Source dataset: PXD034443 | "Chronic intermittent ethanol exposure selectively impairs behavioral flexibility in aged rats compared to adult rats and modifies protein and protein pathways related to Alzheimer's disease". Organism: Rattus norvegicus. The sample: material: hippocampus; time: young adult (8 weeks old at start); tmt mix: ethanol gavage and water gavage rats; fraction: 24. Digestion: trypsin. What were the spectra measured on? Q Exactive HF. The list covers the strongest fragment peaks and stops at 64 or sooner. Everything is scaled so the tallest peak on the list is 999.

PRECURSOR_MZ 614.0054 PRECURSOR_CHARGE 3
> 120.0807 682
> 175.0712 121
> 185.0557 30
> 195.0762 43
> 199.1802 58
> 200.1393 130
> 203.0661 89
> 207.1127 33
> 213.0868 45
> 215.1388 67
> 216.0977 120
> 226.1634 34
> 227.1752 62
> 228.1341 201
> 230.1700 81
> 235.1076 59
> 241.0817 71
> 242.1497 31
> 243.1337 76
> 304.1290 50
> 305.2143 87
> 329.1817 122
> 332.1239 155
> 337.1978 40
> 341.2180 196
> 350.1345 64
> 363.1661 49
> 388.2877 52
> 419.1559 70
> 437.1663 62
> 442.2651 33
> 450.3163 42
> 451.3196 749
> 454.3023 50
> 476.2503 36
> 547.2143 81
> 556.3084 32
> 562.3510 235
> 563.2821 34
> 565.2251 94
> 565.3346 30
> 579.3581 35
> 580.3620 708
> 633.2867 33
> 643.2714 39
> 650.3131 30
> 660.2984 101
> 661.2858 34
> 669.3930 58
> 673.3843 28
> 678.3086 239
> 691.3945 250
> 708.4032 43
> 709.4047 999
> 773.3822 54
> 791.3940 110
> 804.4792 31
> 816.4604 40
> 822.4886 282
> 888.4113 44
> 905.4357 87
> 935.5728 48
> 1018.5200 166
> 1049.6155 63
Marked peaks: y1 = 451.3196, y1^2+ = 226.1634, y2 = 580.3620, y3 = 709.4047, y4 = 822.4886, y5 = 935.5728, y6 = 1049.6155, b2 = 203.0661, b3 = 350.1345, b4 = 437.1663, b5 = 565.2251, b6 = 678.3086, b7 = 791.3940, b8 = 905.4357, b9 = 1018.5200, y2-H2O = 562.3510, y3-H2O = 691.3945, y4-H2O = 804.4792, b2-H2O = 185.0557, b3-H2O = 332.1239, b4-H2O = 419.1559, b5-H2O = 547.2143, b6-H2O = 660.2984, b6-NH3 = 661.2858, b7-H2O = 773.3822, b8-NH3 = 888.4113, a2 = 175.0712, a6 = 650.3131, internal LI-CO = 199.1802, internal IN-CO = 200.1393, internal SF-CO = 207.1127, internal LE-CO = 215.1388, internal SQ = 216.0977, internal LI = 227.1752, internal IN = 228.1341, internal SF = 235.1076, internal QL = 242.1497, internal LE = 243.1337, internal SQL = 329.1817, internal LIN = 341.2180, internal FSQ = 363.1661, internal SQLI = 442.2651, internal LINL = 454.3023, internal FSQL = 476.2503, imm(F) = 120.0807, cleaved tag = 305.2143
Candidate: DSFSQLINLLEEK(tmtpro) (confidence 99%)
PTMs: a TMTpro tag on K13
Calculated monoisotopic mass: 1838.9950 Da
Error: -0.4 ppm
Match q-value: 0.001